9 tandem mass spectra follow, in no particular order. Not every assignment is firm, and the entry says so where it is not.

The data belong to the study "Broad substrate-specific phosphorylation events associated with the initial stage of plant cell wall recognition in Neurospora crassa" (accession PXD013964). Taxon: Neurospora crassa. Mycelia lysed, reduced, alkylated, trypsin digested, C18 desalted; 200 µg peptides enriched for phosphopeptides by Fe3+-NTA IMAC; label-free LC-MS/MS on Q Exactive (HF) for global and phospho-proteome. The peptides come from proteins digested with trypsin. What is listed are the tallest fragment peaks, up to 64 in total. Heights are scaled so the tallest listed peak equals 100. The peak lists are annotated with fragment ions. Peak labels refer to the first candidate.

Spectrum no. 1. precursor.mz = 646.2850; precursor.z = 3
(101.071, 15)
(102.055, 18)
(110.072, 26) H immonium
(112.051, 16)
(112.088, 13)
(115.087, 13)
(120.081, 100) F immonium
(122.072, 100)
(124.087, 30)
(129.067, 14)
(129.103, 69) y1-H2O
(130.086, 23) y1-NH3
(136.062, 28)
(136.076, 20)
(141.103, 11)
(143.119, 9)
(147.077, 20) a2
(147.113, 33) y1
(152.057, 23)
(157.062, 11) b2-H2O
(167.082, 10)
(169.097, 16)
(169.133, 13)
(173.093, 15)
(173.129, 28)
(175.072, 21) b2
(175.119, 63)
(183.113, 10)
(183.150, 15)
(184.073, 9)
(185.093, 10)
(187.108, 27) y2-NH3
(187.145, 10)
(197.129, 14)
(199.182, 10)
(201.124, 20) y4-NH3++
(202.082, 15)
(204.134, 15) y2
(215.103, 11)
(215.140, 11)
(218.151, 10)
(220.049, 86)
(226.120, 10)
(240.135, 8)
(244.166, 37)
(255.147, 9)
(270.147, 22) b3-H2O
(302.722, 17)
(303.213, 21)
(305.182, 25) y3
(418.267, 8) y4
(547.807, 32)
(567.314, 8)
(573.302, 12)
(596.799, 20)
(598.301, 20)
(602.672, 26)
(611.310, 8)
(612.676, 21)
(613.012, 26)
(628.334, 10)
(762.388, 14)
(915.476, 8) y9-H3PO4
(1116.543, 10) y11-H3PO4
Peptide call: SSLSSNFSNGS[Phospho]FSHLTGK
How sure: low, 40%
Lower-ranked matches: SSLSSNFSNGSFS[Phospho]HLTGK [very low, 35%]; SSLSSNFS[Phospho]NGSFSHLTGK [very low, 10%]
Positional isomers that this scan does not fully resolve.
Protein: Arrestin domain-containing protein (NCU05721, Q7SB91)

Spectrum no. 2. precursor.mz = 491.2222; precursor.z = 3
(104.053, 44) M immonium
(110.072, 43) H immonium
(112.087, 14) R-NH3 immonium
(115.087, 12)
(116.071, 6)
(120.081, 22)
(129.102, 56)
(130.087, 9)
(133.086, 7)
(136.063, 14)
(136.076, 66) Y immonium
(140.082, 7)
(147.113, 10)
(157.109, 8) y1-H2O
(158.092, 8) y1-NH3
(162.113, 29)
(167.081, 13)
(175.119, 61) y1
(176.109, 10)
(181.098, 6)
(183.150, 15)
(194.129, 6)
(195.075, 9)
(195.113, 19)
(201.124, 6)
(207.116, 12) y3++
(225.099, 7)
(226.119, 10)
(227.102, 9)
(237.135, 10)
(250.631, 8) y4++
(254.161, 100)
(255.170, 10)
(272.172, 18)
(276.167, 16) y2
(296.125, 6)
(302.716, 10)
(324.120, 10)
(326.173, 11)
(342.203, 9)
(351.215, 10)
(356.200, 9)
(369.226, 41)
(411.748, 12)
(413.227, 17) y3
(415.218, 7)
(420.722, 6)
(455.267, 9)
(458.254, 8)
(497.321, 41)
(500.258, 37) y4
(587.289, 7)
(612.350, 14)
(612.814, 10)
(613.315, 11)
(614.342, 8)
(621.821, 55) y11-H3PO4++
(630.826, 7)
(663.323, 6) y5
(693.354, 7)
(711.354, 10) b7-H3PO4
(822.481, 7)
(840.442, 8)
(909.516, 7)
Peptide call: MPRLS[Phospho]GSYSHTR
How sure: moderate, 65%
Lower-ranked matches: MPRLSGS[Phospho]YSHTR [very low, 30%]
Positional isomers that this scan does not fully resolve.
Protein: AMP deaminase (NCU02979, F5HH09)

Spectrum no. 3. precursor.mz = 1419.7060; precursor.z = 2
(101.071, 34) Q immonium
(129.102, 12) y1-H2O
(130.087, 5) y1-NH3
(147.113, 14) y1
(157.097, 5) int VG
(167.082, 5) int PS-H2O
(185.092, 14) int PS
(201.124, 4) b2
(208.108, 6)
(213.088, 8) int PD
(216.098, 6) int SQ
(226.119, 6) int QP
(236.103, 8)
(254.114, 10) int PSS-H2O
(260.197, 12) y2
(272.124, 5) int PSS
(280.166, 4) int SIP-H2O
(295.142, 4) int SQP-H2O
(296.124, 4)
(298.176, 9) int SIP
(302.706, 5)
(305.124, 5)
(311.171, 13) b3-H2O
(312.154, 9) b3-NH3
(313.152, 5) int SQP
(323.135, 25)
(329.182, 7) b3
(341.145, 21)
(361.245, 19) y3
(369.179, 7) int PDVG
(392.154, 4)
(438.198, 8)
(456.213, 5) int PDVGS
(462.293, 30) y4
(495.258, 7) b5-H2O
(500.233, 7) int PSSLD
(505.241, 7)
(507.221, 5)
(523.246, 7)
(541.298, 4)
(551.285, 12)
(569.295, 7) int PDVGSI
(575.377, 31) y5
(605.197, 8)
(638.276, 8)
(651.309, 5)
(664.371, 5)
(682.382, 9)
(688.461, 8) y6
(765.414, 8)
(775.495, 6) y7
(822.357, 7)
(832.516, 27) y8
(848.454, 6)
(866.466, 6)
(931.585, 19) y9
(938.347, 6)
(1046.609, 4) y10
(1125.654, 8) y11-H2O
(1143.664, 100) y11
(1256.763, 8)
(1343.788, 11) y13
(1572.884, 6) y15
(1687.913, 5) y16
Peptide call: LSQPSSS[Phospho]PSSLDTQSIPDVGSILTTLK
How sure: low, 45%
Lower-ranked matches: LSQPSSSPS[Phospho]SLDTQSIPDVGSILTTLK [very low, 15%]; LSQPS[Phospho]SSPSSLDTQSIPDVGSILTTLK [very low, 15%]; LSQPSSSPSS[Phospho]LDTQSIPDVGSILTTLK [very low, 10%]
Positional isomers that this scan does not fully resolve.
Protein: RNA polymerase II subunit A C-terminal domain phosphatase (NCU09300, V5IL65)

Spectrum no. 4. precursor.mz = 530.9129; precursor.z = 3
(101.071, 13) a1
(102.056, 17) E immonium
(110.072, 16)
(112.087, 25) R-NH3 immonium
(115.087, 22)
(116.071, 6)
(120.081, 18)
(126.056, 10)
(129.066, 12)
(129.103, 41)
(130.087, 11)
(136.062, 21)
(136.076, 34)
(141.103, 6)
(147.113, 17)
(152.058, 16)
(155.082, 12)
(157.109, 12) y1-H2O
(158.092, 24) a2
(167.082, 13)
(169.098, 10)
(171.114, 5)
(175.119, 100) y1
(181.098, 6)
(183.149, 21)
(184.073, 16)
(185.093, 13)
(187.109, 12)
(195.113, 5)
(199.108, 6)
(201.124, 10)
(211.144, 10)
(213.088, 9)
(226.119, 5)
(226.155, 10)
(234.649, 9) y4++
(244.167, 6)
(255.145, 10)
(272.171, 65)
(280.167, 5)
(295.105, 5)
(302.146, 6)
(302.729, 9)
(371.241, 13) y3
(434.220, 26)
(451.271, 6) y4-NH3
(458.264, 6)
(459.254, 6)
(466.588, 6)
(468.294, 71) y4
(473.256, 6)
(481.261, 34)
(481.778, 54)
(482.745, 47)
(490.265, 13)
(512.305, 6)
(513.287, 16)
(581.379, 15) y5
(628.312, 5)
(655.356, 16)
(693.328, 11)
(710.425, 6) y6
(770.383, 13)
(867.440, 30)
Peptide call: QGS[Phospho]GAAGGSGAELPPVR
How sure: low, 60%
Lower-ranked matches: QGSGAAGGS[Phospho]GAELPPVR [very low, 25%]
Positional isomers that this scan does not fully resolve.
Protein: Pre-mRNA polyadenylation factor fip-1 (fip-1, Q7SAX8)

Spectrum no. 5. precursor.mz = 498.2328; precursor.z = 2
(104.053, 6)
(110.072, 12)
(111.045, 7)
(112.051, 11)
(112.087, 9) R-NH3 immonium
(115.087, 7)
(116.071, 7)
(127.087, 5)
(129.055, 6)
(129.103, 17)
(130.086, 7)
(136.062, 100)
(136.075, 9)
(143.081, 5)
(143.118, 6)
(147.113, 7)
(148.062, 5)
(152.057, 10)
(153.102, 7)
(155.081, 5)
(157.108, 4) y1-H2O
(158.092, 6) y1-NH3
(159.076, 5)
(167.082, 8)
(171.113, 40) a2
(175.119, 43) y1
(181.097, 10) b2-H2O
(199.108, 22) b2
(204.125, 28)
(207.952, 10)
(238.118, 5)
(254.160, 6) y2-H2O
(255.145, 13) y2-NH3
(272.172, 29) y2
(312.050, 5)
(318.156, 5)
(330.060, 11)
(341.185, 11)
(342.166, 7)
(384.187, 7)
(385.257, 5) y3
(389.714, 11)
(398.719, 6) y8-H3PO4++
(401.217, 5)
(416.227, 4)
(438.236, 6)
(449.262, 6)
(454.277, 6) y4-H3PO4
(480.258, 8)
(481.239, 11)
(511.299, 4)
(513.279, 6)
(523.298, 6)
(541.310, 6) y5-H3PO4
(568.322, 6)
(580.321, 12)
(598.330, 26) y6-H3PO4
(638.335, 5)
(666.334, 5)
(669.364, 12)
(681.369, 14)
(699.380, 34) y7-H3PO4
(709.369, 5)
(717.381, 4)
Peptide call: TPTGSS[Phospho]LPR
How sure: moderate, 75%
Lower-ranked matches: TPTGS[Phospho]SLPR [very low, 25%]
Positional isomers that this scan does not fully resolve.
Protein: VPS9 domain-containing protein (NCU06435, U9W2R8)

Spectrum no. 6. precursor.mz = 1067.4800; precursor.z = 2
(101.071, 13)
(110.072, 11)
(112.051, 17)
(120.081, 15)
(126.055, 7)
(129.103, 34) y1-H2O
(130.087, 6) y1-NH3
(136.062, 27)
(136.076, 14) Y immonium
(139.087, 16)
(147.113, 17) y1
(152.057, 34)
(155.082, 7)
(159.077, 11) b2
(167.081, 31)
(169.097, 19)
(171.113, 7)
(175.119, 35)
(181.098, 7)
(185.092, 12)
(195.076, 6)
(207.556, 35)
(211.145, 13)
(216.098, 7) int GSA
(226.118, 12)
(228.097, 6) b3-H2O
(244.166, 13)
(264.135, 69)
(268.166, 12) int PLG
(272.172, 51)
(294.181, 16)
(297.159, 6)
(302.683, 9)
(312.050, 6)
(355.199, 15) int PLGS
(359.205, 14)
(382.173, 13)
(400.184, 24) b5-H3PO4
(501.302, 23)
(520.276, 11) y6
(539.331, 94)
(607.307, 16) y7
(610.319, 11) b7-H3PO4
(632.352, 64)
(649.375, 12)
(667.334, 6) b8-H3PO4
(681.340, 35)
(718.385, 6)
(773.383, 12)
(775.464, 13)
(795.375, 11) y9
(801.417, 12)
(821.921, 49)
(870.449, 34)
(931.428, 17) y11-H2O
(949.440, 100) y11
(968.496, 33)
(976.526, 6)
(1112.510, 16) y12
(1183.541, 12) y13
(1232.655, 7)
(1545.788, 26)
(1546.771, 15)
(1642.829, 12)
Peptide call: TGSAT[Phospho]PLGSVAYPGGMSGGTGTK
How sure: moderate, 80%
Lower-ranked matches: TGSATPLGS[Phospho]VAYPGGMSGGTGTK [very low, 10%]; TGS[Phospho]ATPLGSVAYPGGMSGGTGTK [very low, 5%]
Positional isomers that this scan does not fully resolve.
Protein: HCNGP-domain-containing protein (NCU07364, Q7S0B9)

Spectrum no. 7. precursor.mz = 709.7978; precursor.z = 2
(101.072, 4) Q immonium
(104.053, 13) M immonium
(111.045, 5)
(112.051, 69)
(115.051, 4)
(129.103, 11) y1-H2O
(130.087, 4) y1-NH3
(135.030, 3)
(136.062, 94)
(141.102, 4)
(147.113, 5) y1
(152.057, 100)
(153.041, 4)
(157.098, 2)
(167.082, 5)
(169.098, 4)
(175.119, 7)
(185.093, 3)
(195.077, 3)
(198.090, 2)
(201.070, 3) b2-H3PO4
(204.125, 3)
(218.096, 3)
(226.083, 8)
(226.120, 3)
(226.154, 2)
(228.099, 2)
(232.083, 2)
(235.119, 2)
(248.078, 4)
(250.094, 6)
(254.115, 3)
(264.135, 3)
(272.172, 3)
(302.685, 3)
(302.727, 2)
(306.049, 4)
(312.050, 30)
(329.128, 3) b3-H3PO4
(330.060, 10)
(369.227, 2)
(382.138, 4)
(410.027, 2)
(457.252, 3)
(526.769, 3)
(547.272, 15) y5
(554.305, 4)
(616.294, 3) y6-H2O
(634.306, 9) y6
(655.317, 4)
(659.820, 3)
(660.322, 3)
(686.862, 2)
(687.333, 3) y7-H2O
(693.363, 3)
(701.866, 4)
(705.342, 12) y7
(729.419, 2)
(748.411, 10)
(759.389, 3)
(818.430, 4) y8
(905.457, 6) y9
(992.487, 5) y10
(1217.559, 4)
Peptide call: MS[Phospho]QSSIASPSSEK
How sure: very high, 98%
Modified residues: phosphorylation on S2; Cleavages seen: 7 of 12; Protein: Glycosyltransferase family 4 protein (NCU05132, Q1K5A5)

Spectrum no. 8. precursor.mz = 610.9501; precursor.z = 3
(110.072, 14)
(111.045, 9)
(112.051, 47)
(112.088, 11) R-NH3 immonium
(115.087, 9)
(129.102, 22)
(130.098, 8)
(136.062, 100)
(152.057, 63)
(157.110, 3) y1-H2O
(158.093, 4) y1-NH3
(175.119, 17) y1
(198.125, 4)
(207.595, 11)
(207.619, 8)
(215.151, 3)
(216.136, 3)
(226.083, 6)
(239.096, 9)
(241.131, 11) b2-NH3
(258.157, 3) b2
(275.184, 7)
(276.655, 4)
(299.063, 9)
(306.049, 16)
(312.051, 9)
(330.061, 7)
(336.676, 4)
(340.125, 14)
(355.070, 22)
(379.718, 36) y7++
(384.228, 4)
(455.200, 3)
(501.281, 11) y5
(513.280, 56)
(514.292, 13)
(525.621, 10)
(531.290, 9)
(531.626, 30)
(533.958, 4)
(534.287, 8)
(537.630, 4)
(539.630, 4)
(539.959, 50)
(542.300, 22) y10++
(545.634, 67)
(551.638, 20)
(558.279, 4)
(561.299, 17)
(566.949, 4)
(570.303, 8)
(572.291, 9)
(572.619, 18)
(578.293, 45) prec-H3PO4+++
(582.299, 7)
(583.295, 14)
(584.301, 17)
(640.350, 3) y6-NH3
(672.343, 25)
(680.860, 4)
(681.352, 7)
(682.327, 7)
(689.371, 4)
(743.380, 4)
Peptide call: TRS[Phospho]RS[Phospho]PVETRPTAGR
How sure: high, 85%
Modified residues: phosphorylation on S3 and phosphorylation on S5; Cleavages seen: 5 of 14; Protein: Phosphatidate cytidylyltransferase (NCU03381, F5HDG6)

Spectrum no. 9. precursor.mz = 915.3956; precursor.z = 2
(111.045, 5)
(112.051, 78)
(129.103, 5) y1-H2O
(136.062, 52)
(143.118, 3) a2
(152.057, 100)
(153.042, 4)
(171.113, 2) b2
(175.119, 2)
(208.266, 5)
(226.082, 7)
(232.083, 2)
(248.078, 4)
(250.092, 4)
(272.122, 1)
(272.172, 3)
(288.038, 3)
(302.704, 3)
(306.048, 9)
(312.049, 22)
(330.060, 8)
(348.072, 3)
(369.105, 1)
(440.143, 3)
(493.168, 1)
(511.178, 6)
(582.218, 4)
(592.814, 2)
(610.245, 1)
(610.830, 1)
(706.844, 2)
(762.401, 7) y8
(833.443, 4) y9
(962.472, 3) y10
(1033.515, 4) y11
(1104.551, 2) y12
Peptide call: AVSS[Phospho]DDAAAEAPTTSSAAK
How sure: low, 50%
Lower-ranked matches: AVS[Phospho]SDDAAAEAPTTSSAAK [low, 40%]
Positional isomers that this scan does not fully resolve.
Protein: COP9 signalosome complex subunit 6 (csn-6, Q7S8C8)